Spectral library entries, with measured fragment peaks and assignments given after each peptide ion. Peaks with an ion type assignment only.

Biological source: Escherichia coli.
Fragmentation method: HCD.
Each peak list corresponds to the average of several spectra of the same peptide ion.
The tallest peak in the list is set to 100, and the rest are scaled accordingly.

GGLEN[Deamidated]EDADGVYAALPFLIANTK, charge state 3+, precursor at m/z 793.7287
(183.149,6) "internal LP-CO";(207.113,3) "internal YA-CO";(211.144,5) "internal LP";(215.139,3) "internal LE-CO"
(217.134,12) "internal PF-CO";(228.134,7) "b3";(235.108,7) "internal YA";(243.134,3) "internal LE"
(245.128,15) "internal PF";(248.160,3) "y2";(306.145,6) "internal YAA";(357.177,6) "b4"
(362.203,9) "y3";(429.251,3) "internal ALPF";(433.241,18) "y4";(452.269,22) "y8^2+"
(546.325,14) "y5";(601.243,3) "b6";(656.376,3) "internal PFLIAN";(659.409,17) "y6"
(806.479,11) "y7";(885.520,5) "y8-H2O";(903.529,100) "y8";(959.356,6) "b10"
(1016.616,9) "y9";(1040.414,10) "b11-H2O";(1058.427,26) "b11";(1087.654,9) "y10"
(1158.691,5) "y11";(1221.482,9) "b12";(1292.525,5) "b13";(1321.750,4) "y12"
(1345.556,3) "b14-H2O";(1363.566,7) "b14"
Estimated confidence: confident